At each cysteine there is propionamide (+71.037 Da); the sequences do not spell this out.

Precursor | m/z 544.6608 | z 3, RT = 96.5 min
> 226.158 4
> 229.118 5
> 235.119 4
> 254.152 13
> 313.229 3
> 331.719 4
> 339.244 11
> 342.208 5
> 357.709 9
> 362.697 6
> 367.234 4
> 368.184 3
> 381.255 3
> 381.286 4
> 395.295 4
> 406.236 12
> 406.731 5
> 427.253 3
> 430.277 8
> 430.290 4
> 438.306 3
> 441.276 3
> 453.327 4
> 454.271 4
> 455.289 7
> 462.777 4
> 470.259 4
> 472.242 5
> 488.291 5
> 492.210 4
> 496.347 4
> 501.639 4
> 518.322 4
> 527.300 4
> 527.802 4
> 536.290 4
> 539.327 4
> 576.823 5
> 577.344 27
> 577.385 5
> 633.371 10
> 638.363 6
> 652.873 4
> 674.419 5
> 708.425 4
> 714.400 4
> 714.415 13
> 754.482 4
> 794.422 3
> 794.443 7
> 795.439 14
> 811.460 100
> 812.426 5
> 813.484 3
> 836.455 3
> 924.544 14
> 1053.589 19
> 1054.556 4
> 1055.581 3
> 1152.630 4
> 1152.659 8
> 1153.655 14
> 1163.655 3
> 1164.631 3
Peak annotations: internal VE = 229.118, internal PH = 235.119, internal GPV = 254.152, y3-NH3 = 342.208, y6^2 = 357.709, b4 = 367.234, y7^2 = 406.236, y4 = 430.277, internal VIVE = 441.276, internal IVEI = 455.289, y8^2 = 462.777, y9^2 = 527.300, y9^2 M+1 = 527.802, y10^2 = 576.823, y5 = 577.344, y11^2 = 633.371, b7 = 708.425, y6 = 714.400, y7-NH3 = 794.422, y7 = 811.460, y8 = 924.544, y9 = 1053.589, y10 = 1152.659
Likeliest peptide: LGPVIVEIPHFAALR
Reliability: 0.99
Mods: none
Monoisotopic mass: 1630.9559 Da
Error: +2.9 ppm
Intensity explained: 58%
Cleavages seen: 8 of 14
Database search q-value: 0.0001
Taxon: Homo sapiens
Order not shown by the fragments: L1-V4, A12-R15

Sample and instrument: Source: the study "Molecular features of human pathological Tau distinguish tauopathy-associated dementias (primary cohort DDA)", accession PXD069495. Sampled organism(s): Homo sapiens. Recorded for this sample: material: cerebral cortex; clinical group: Alzheimer disease; extract: sarkosyl-insoluble fraction. Peptides were generated by digestion with trypsin. Instrument | timsTOF Pro.